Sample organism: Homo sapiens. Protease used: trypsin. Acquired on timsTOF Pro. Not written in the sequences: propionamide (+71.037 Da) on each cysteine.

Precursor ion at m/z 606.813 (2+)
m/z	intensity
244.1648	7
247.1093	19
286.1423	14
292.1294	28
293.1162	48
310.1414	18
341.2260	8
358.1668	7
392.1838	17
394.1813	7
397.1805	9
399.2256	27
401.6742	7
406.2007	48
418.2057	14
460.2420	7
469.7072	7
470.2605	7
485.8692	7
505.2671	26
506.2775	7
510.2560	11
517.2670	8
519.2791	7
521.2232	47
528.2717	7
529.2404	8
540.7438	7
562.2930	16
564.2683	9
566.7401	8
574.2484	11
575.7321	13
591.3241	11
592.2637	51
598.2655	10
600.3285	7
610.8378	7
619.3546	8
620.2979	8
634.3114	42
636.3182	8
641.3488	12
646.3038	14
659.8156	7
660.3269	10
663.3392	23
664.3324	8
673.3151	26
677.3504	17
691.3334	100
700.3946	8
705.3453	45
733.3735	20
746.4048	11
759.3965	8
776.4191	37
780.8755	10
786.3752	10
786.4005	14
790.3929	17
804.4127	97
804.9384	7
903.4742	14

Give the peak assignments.
b3 = 286.1423 | y2-H2O = 292.1294 | y2-NH3 = 293.1162 | y2 = 310.1414 | y3-NH3 = 392.1838 | b4 = 399.2256 | int LYE = 406.2007 | int ELVQ = 470.2605 | y4-NH3 = 505.2671 | int DLYE = 521.2232 | b5 = 562.2930 | y5-NH3 = 634.3114 | a6 = 663.3392 | b6-H2O = 673.3151 | b6 = 691.3334 | a7 = 776.4191 | b7-H2O = 786.4005 | b7 = 804.4127 | b8 = 903.4742

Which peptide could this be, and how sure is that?
VADLYELVQY
How sure: confident, 99%